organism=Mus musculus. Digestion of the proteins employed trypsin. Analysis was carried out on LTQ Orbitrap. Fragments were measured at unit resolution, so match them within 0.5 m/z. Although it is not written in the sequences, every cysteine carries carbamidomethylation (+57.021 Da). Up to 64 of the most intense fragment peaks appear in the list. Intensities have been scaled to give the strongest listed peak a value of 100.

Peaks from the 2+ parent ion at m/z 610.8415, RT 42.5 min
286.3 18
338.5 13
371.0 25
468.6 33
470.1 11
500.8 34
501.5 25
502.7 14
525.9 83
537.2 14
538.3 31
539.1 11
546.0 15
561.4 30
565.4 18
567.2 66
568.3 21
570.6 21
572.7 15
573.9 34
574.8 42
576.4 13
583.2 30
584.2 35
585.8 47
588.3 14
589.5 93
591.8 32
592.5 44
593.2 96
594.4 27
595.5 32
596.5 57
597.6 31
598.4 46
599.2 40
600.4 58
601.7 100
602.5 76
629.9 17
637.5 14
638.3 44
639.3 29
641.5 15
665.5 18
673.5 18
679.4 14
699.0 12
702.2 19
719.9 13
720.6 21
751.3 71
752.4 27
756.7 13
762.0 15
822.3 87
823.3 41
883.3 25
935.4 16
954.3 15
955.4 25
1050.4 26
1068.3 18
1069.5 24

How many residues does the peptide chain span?
Length: 11 residues.

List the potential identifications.
VADIALHYANK[+6.0201]
Estimated probability: 99%

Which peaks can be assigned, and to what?
a4+ at 371.0, b5+ at 470.1, y9++ at 525.9, y10++ at 561.4, b6+ at 583.2, prec-H2O++ at 601.7, y5+ at 638.3, b7-H2O+ at 702.2, y6+ at 751.3, y6+ M+1 at 752.4, y7+ at 822.3, y7+ M+1 at 823.3, b8+ at 883.3, y8+ at 935.4, b9+ at 954.3, y9+ at 1050.4, b10+ at 1068.3

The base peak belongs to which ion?
For m/z 601.7, the assignment is prec-H2O++: the whole peptide after loss of water.

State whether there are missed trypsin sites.
Missed cleavages: none.